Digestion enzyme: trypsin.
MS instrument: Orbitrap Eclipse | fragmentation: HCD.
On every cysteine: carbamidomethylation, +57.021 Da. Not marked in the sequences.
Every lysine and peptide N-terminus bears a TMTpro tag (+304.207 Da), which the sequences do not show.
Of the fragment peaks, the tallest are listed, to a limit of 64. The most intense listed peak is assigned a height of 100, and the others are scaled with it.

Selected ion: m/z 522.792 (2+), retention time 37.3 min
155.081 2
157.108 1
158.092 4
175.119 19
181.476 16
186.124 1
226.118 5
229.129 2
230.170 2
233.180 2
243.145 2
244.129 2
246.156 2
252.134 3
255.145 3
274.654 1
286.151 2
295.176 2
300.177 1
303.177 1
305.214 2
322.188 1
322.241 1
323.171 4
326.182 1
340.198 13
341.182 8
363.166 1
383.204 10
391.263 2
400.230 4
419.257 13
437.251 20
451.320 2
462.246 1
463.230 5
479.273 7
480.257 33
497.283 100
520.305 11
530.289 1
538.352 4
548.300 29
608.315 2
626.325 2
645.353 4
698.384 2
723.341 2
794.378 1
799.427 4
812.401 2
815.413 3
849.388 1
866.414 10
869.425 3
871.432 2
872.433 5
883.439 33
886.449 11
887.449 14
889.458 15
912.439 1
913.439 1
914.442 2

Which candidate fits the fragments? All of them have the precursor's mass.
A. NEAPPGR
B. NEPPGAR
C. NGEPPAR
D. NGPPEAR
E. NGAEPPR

Answer: B, NEPPGAR. Matched b and y ion counts: 5 for A, 10 for B, 5 for C, 5 for D and 3 for E.

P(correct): 99%
Peak identities: 155.081 -> int PG, 157.108 -> y1-H2O, 158.092 -> y1-NH3, 175.119 -> y1, 226.118 -> int PGA, 229.129 -> y2-NH3, 246.156 -> y2, 252.134 -> int PPG, 286.151 -> y3-NH3, 303.177 -> y3, 305.214 -> tag ion, 323.171 -> int PPGA, 383.204 -> y4-NH3, 391.263 -> a1, 400.230 -> y4, 419.257 -> b1, 480.257 -> y5-NH3, 497.283 -> y5, 520.305 -> a2, 530.289 -> b2-H2O, 548.300 -> b2, 608.315 -> y6-H2O, 626.325 -> y6, 645.353 -> b3, 799.427 -> b5